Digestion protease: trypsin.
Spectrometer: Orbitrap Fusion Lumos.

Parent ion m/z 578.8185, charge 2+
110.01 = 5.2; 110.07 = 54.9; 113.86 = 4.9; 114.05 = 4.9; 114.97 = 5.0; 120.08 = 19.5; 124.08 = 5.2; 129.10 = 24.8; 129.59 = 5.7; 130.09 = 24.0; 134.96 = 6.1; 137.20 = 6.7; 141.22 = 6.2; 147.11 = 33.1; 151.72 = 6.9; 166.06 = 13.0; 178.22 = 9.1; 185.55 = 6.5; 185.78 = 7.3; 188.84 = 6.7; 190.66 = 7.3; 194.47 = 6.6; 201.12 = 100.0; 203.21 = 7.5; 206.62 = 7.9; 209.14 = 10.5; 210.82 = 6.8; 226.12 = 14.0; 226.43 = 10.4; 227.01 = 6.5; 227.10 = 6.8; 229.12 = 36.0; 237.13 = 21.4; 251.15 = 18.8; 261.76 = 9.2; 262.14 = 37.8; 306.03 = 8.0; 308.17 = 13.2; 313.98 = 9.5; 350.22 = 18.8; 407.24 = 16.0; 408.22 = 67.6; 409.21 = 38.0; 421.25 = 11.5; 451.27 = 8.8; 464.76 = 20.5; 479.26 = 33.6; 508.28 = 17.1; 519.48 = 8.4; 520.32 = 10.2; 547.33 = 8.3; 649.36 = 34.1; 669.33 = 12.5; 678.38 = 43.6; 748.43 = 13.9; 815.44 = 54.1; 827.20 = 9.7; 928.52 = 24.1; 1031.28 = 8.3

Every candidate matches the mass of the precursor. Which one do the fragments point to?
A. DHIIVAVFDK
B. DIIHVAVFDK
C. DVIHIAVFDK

B, peptide DIIHVAVFDK. b and y ions matched: 8 for A, 13 for B and 6 for C.

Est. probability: 0.99
Assigned peaks: 110.07 = immonium H, 120.08 = immonium F, 129.10 = y1-18, 130.09 = y1-17, 147.11 = y1, 201.12 = a2, 209.14 = int(HV-28), 229.12 = b2, 237.13 = int(HV), 251.15 = int(IH), 262.14 = y2, 308.17 = int(HVA), 350.22 = int(IHV), 407.24 = int(HVAV), 408.22 = y7^2, 409.21 = y3, 421.25 = int(IHVA), 451.27 = a4, 464.76 = y8^2, 479.26 = b4, 508.28 = y4, 649.36 = b6, 678.38 = y6, 748.43 = b7, 815.44 = y7, 928.52 = y8